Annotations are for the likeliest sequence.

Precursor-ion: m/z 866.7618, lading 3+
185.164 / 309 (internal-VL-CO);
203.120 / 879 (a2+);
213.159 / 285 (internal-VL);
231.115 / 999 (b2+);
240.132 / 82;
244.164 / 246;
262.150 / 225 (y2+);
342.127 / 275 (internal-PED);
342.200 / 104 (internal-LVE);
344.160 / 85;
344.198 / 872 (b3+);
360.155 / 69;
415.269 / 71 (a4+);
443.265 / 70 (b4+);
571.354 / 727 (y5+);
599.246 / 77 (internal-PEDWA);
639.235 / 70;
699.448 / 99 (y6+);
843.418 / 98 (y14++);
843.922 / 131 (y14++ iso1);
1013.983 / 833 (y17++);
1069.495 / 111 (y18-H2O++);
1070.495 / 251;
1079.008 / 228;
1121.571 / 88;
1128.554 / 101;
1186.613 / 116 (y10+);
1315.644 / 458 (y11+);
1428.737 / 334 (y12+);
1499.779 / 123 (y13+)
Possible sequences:
1) MVLVEPEDWAIEDENEKPLVSR 99%
Modifications: none
Elemental formula: C114H180N28O39S
Theoretical neutral mass: 2597.2683 Da
Precursor neutral mass: 2597.264 Da

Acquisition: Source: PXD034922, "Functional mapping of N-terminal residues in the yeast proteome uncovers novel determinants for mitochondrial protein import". The origin of the sample is Saccharomyces cerevisiae. The study tests whether N-terminal acetyltransferases NatA, NatB and NatC bind translating ribosomes that make specific sets of proteins, especially mitochondrial precursors for NatC. Protein A-tagged catalytic subunits (Ard1p, Nat3p, Mak3p) were immunoprecipitated by selective translating ribosome affinity purification, with an untagged strain as control. Co-purified proteins were identified by label-free LC-MS/MS in two independent experiments. Experimental condition: strain: BY4741; material: cells; genotype: NAT3-protein A tagged; treatment: bait Nat3p (NatB); extract: IgG affinity purification of translating ribosomes (sel-TRAP). Enzymatic digestion was performed using trypsin. Data were collected with HCD fragmentation on Q Exactive.